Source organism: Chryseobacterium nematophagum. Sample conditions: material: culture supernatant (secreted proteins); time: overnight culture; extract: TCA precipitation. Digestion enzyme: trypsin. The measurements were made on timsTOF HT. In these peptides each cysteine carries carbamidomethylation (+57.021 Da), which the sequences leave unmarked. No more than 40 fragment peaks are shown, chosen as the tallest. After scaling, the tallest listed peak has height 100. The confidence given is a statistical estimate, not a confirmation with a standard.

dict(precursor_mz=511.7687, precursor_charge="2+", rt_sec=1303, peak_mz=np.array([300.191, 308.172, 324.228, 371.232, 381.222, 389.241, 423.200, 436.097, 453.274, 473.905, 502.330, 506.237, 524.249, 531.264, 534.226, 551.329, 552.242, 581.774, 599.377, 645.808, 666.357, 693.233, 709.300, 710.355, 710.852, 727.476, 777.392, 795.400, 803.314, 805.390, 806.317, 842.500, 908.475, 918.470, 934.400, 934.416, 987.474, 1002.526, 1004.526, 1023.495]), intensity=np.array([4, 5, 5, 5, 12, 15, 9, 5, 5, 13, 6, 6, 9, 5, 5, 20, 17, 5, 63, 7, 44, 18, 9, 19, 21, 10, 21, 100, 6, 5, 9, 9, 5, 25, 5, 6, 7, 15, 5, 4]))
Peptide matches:
1. NLEDGIHPK: 99%
Elemental formula: C44H71N13O15 | Calculated monoisotopic mass: 1021.5193 Da | Error: +3.5 ppm | Protein's organism: Chryseobacterium nematophagum | Order not shown by the fragments: G5-I6, H7-K9
Matched peaks: 381.222 -> y3, 551.329 -> y5, 666.357 -> y6, 795.400 -> y7, 908.475 -> y8, 777.392 -> y7-H2O, 308.172 -> internal-GIH, 423.200 -> internal-DGIH
Likely interfering peptide: LKECCDKPLLEK (3+, m/z 511.60): 389.241 -> y3, 599.377 -> y5, 806.317 -> b6, 842.500 -> y7, 934.416 -> b7, 1002.526 -> y8